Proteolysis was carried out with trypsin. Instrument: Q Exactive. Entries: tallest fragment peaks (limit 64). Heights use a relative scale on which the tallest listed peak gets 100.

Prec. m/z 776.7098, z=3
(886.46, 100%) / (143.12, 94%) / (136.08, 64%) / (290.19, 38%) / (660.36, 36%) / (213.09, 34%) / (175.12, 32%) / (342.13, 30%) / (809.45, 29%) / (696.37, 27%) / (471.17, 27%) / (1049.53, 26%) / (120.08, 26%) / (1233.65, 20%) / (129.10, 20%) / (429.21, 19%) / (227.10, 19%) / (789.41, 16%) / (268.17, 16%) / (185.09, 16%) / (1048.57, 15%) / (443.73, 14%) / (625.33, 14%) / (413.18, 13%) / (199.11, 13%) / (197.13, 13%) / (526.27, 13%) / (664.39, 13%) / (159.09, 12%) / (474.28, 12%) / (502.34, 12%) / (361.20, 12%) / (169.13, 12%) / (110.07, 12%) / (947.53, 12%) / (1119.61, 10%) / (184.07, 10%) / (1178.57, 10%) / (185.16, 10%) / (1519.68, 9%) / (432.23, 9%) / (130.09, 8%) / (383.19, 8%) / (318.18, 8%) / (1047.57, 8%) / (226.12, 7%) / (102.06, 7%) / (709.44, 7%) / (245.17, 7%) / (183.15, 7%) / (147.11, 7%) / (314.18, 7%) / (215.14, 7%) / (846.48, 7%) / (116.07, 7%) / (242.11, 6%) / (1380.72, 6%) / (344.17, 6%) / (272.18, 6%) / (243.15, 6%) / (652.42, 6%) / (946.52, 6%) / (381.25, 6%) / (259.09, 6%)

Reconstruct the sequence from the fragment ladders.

The precursor appears at m/z 776.7098 with charge 3+; its neutral mass is 2327.108 Da.

y series, reading in from the C-terminus, initial value water plus a proton (19.018):
y1 175.12: +156.10 = R
y2 361.20: +186.08 = W
y3 474.28: +113.08 = L/I
y4 660.36: +186.08 = W
y5 789.41: +129.05 = E
y6 886.46: +97.05 = P
y7 1049.53: +163.07 = Y
y8 1178.57: +129.04 = E
y? 1519.68: +341.11 = an unassigned stretch
Mass difference, last y ion to MH+: 808.43 = an unassigned stretch

b ions: N-terminus first, starting mass one proton (1.007):
b2 243.15: +242.14 = a gap that fits E + L/I, or K + N (order open)
b3 314.18: +71.03 = A
b4 429.21: +115.03 = D
b5 526.27: +97.06 = P
b6 625.33: +99.06 = V
b7 696.37: +71.04 = A
b8 809.45: +113.08 = L/I

From these steps alone: (242.14 Da)ADPVAL(341.11 Da)EYPEWLWR. Each L may be isoleucine.

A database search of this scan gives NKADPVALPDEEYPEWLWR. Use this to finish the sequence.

NK accounts for the 242.14 gap (calc. 242.138).
PDE accounts for the 341.11 gap (calc. 341.122).
Whole peptide: calculated 2327.122 Da, measured 2327.108.

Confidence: good, 90%
Peak labels:
175.12  y1
361.20  y2
474.28  y3
660.36  y4
789.41  y5
886.46  y6
443.73  y6^2+
1049.53  y7
1178.57  y8
1519.68  y11
243.15  b2
314.18  b3
429.21  b4
526.27  b5
625.33  b6
696.37  b7
809.45  b8
344.17  y2-NH3
226.12  b2-NH3
169.13  internal PV-CO
185.09  internal DP-CO
197.13  internal PV
199.11  internal PE-CO
213.09  internal DP
227.10  internal PE
259.09  internal EE
268.17  internal PVA
342.13  internal PDE
381.25  internal PVAL
383.19  internal ADPV
413.18  internal PEW
471.17  internal PDEE
102.06  immonium E
136.08  immonium Y
159.09  immonium W